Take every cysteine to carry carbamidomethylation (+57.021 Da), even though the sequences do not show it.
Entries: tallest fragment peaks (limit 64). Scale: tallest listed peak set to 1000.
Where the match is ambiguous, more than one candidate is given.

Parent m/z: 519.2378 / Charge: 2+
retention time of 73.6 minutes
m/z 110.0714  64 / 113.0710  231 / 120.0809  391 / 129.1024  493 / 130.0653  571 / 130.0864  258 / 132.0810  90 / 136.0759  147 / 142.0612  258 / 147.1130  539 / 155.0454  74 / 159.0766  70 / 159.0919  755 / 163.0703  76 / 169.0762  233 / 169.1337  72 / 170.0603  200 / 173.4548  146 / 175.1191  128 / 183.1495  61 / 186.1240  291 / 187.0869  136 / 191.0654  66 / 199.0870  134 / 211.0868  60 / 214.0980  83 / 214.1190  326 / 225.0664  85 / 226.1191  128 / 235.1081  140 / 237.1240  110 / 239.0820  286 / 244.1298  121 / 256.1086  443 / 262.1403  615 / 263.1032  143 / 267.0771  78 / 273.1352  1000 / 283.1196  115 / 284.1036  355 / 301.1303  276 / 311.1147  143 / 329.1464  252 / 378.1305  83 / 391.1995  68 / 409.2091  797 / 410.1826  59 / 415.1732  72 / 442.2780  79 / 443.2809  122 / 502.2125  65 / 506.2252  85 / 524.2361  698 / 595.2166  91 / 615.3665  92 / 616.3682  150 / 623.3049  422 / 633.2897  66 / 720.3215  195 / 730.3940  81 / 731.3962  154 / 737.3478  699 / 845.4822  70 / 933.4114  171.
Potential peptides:
1. NWNVDFDK (99%)
Chemical formula: C47H64N12O15
Precursor error: -0.3 ppm
Share of listed intensity explained: 63%
Bond coverage: 6 of 7
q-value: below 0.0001
Protein match: Uncharacterized protein (HMPREF0397_1320, D5RDN5)
Precursor neutral mass: 1036.461 Da
Peak annotations: 147.1130 y(1), 262.1403 y(2), 409.2091 y(3), 524.2361 y(4), 623.3049 y(5), 737.3478 y(6), 301.1303 b(2), 415.1732 b(3), 129.1024 y(1)-H2O, 130.0864 y(1)-NH3, 244.1298 y(2)-H2O, 391.1995 y(3)-H2O, 506.2252 y(4)-H2O, 720.3215 y(6)-NH3, 283.1196 b(2)-H2O, 284.1036 b(2)-NH3, 273.1352 a(2), 186.1240 int(NV-CO), 214.1190 int(NV), 235.1081 int(DF-CO), 263.1032 int(DF), 329.1464 int(NVD), 378.1305 int(DFD), 120.0809 immonium F, 159.0919 immonium W

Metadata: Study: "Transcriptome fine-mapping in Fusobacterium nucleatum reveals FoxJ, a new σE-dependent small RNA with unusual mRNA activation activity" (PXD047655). The sample was sourced from Fusobacterium nucleatum subsp. nucleatum ATCC 23726. Conditions of this sample: strain: ATCC 23726; material: cells; genome: NZ_CP028109.1. The proteins had been digested by trypsin. Fragmentation was carried out by HCD, with Orbitrap Fusion as the instrument.